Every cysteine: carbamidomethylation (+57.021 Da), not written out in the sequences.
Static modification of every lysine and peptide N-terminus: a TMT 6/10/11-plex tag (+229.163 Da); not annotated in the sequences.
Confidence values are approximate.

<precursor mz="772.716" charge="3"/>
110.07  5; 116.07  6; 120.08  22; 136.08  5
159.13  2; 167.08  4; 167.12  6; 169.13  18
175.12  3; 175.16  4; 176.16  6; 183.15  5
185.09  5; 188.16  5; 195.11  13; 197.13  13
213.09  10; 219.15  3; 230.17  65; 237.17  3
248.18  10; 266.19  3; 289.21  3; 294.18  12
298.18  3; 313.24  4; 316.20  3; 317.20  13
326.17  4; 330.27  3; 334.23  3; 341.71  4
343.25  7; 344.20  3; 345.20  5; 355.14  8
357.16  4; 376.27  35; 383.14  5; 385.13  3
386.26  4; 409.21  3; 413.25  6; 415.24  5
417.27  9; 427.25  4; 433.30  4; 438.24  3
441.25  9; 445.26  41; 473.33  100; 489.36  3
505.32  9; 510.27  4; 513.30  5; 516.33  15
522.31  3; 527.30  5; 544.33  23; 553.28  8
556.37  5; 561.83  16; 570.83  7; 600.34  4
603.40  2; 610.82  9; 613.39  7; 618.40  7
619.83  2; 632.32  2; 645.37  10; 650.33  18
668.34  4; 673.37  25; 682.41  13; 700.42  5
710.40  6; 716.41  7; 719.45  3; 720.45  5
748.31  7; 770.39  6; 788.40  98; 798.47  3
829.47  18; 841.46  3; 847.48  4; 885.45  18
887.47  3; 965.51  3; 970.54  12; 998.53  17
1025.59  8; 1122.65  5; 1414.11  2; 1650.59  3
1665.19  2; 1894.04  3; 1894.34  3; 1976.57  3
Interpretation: SQVEDPLPPVFS(ph)GT(ph)PK
Chance of being right: 0.99
Matched intensity: 65%
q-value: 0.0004
Protein match: Mitogen-activated protein kinase 7 (MAPK7, Q13164)
Measured neutral mass: 2315.126 Da
Order not fixed by the main ion series: P8-T14
Ion assignments: y1 376.27, y2 473.33, y2++ 237.17, b1 317.20, b2 445.26, b3 544.33, b4 673.37, b5 788.40, b6 885.45, b7 998.53, y3-H3PO4 556.37, y4-H3PO4 613.39, y9-H3PO4++ 610.82, b2-H2O 427.25, b3-NH3 527.30, b5-H2O 770.39, a1 289.21, a2 417.27, a3 516.33, a4 645.37, a7 970.54, int. PP-CO 167.12, int. PV-CO 169.13, int. DP-CO 185.09, int. PP 195.11, int. PV 197.13, int. DP 213.09, int. PPV 294.18, int. DPL 326.17, int. PVF 344.20, int. PPVF 441.25, imm. F 120.08, tag ion 230.17

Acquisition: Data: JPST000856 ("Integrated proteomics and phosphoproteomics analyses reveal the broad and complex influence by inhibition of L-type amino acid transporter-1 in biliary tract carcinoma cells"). Origin (species): Homo sapiens. Experimental condition: strain: KKU-100; material: biliary tract cancer cells; extract: IMAC phosphopeptide enrichment. The peptides result from digestion with trypsin. Note that the instrument was Q Exactive.